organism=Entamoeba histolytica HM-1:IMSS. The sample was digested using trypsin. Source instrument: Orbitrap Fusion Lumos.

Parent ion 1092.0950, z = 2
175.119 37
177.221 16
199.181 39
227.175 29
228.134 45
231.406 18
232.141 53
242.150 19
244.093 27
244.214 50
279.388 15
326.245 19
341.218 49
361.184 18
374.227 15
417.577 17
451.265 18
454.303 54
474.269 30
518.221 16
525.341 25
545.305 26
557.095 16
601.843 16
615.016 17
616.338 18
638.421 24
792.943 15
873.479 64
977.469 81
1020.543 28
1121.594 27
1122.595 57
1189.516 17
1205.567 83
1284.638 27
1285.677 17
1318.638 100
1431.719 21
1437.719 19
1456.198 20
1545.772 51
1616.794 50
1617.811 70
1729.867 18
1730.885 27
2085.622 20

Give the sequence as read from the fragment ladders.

The precursor ion at m/z 1092.0950 carries charge 2+, so its neutral mass is 2182.175 Da.

The y-ion series, read from the C-terminus, with a start of 19.018 (water plus a proton):
y1 175.119: +156.101 = R
y3 451.265: +276.146 = possibly L/I + Y
y 977.469: +526.204 = a gap that this step does not resolve
y 1205.567: +228.098 = possibly D + L/I, or E + V, or M + P, or N + N
y 1318.638: +113.071 = L/I
y 1431.719: +113.081 = L/I
y 1545.772: +114.053 = N
y 1616.794: +71.022 = A
y 1729.867: +113.073 = L/I
From: last y ion; to: whole peptide (MH+); difference: 453.32 = a gap that this step does not resolve

b ions read from the N-terminal end; the starting point is a proton (1.007):
b2 227.175: +226.168 = maybe L/I + L/I
b3 326.245: +99.070 = V
b4 454.303: +128.058 = Q
b6 638.421: +184.118 = possibly A + L/I

From these steps alone: [226.168]VQLANLL[228.098][526.204][276.146]R. L = Leu or Ile.

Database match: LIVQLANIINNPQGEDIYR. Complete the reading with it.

226.168 Da is LI, whose residues add up to 226.168.
228.098 Da is NN, whose residues add up to 228.086.
526.204 Da is PQGED, whose residues add up to 526.202.
276.146 Da is IY, whose residues add up to 276.147.
Its calculated mass is 2182.175 Da, and the precursor gives 2182.175.

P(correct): 99%
Fragment ions:
  1318.638 y11
  1205.567 y10
  977.469 y8
  454.303 b4
  1545.772 y13
  1616.794 y14
  341.218 internal-IVQ
  228.134 internal-VQ
  199.181 a2
  175.119 y1
  227.175 b2
  1730.885 y15 iso1
  638.421 b6
  1431.719 y12
  242.150 internal-QL
  326.245 b3
  451.265 y3
  1729.867 y15